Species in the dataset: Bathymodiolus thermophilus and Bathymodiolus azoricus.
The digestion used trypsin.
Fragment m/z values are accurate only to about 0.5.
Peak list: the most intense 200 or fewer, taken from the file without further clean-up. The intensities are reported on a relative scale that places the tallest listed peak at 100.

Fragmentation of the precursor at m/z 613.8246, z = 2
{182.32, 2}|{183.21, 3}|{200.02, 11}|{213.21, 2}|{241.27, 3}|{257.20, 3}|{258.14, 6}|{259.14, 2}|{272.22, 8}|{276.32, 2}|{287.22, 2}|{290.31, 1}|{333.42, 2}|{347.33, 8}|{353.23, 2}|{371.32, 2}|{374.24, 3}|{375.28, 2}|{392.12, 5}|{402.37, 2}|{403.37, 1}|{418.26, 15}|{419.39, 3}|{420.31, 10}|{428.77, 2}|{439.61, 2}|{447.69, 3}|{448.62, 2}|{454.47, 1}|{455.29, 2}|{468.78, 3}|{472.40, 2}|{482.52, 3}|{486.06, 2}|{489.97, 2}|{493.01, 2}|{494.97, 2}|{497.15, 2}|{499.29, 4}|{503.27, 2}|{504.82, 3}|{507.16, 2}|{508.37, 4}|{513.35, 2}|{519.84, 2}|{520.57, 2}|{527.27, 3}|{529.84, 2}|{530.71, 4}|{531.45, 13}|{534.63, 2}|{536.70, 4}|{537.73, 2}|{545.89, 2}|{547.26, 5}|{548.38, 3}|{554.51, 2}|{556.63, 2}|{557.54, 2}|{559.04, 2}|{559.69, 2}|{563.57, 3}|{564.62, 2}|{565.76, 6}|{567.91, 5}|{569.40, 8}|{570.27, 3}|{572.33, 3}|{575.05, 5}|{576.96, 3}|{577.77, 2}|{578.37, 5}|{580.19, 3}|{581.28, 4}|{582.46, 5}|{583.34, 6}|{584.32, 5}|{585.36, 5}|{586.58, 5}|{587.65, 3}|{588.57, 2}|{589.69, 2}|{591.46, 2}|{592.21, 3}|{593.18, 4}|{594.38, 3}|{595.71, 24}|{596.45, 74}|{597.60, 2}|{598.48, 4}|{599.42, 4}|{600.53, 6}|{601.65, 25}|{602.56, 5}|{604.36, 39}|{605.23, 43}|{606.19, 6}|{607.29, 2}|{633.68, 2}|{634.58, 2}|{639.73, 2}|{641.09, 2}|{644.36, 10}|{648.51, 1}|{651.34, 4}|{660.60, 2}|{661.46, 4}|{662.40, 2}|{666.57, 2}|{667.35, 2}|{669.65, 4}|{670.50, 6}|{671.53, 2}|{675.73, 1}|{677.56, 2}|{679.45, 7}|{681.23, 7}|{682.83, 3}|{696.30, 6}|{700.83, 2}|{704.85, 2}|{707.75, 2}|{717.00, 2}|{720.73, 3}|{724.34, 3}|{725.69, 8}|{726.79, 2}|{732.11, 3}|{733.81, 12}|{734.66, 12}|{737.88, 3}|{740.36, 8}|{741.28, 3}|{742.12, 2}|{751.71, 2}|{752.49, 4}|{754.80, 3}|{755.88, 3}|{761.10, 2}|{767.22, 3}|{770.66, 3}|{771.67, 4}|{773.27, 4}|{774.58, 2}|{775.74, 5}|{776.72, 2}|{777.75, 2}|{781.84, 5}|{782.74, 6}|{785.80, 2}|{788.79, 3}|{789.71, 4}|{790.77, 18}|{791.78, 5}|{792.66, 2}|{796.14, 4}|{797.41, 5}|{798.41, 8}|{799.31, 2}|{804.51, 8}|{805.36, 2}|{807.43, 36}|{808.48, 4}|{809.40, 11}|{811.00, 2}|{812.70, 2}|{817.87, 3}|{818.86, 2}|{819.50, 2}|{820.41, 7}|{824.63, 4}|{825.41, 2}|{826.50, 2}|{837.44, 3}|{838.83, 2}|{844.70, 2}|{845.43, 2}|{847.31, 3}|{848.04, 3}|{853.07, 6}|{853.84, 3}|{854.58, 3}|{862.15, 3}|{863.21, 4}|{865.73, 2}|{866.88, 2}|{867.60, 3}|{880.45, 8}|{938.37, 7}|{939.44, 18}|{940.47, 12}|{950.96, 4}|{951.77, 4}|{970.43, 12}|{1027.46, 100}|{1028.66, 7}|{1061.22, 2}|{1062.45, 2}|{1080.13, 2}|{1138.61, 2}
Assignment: AQGYYLLAAEK (99%)
Modifications: none | Calculated mass: 1225.6343 Da | Share of listed intensity explained: 28% | Bond coverage: 7 of 10 | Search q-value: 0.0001 | Order taken from the database: A1-Q2, A9-K11
Peak identities:
1027.46: y9
605.23: p-H2O(2+)
807.43: y7
418.26: y4
531.45: y5
970.43: y8
809.40: b7
200.02: b2
644.36: y6
420.31: b4
569.40: y10-H2O(2+)
347.33: y3
880.45: b8
1028.66: y9 M+1
696.30: b6
808.48: y7 M+1
419.39: y4 M+1